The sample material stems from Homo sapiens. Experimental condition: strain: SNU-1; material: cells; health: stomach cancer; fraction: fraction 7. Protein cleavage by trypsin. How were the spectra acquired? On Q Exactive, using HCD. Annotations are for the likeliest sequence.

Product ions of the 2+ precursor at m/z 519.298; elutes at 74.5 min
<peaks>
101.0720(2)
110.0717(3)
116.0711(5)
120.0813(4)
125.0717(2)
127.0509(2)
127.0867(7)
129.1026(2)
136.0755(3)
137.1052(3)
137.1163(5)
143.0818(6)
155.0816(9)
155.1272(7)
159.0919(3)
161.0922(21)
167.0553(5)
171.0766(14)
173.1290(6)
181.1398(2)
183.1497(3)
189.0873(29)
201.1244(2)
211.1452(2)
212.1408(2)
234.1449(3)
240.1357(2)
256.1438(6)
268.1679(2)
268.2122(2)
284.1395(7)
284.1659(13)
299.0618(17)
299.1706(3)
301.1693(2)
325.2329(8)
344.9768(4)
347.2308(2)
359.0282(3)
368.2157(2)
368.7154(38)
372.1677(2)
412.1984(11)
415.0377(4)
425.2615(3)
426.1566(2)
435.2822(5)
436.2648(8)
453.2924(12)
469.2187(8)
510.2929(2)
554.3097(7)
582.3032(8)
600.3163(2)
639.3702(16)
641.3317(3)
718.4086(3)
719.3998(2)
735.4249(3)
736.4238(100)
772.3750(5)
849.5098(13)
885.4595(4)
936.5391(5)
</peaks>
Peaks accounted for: 155.1272 is y1, 268.2122 is y2, 325.2329 is y3, 453.2924 is y4, 639.3702 is y5, 736.4238 is y6, 368.7154 is y6 2+, 849.5098 is y7, 425.2615 is y7 2+, 936.5391 is y8, 189.0873 is b2, 137.1163 is y1-H2O, 435.2822 is y4-H2O, 436.2648 is y4-NH3, 719.3998 is y6-NH3, 171.0766 is b2-H2O, 161.0922 is a2, 510.2929 is p-H2O 2+, 173.1290 is int. SL-CO, 183.1497 is int. LP-CO, 201.1244 is int. SL, 211.1452 is int. LP, 256.1438 is int. PW-CO, 284.1395 is int. PW, 299.1706 is int. QGL, 372.1677 is int. WQG, 412.1984 is int. PWQ, 469.2187 is int. PWQG, 582.3032 is int. PWQGL, 101.0720 is Imm-Q, 159.0919 is Imm-W
Candidates:
1. TSLPWQGLK(+8) - 99%
Mods: a heavy SILAC label on K9; Chemical formula: C42[13C]6H76N10[15N]2O13; Matched intensity: 71%; From protein: Casein kinase I isoform alpha (CSNK1A1, P48729); Protein positions: 217-225; Taxon: Homo sapiens; Neutral mass: 1036.581 Da; Order taken from the database: none